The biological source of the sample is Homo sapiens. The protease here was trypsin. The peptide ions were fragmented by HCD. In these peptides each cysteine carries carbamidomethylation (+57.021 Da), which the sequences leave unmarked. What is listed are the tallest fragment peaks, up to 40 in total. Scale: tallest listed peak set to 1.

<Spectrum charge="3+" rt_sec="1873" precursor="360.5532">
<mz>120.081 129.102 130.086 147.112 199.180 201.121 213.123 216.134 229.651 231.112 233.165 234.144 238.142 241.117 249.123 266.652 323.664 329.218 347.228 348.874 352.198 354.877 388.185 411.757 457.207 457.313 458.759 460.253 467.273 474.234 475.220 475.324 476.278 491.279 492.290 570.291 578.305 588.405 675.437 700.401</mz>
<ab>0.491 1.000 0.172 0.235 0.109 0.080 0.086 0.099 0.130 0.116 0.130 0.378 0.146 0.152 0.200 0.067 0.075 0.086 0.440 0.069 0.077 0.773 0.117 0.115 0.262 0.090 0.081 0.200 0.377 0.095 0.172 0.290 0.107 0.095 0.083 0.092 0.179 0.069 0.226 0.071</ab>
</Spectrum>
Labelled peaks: y1 +K at 147.11; y2 +S at 234.14; y3 +L at 347.23; y4 +K at 475.32; y5 +I at 588.41; y6 +S at 675.44; y7²⁺ +F at 411.76; y8²⁺ +E at 476.28; b8²⁺ at 467.27; y1-H2O at 129.10; y1-NH3 at 130.09; y2-H2O at 216.13; y3-H2O at 329.22; y4-H2O at 457.31; y4-NH3²⁺ at 229.65; b2-NH3 at 241.12; b3-NH3 at 388.19; b4-H2O at 474.23; b4-NH3 at 475.22; b8-NH3²⁺ at 458.76; prec-NH3³⁺ at 354.88; internal SI at 201.12; imm F at 120.08
Potential peptides:
1. KEFSIKLSK | confident
Modified residues: none; Calculated mass: 1078.6386 Da; Precursor error: -0.8 ppm; Bond coverage: 8 of 8; Species: Homo sapiens; Precursor neutral mass: 1078.638 Da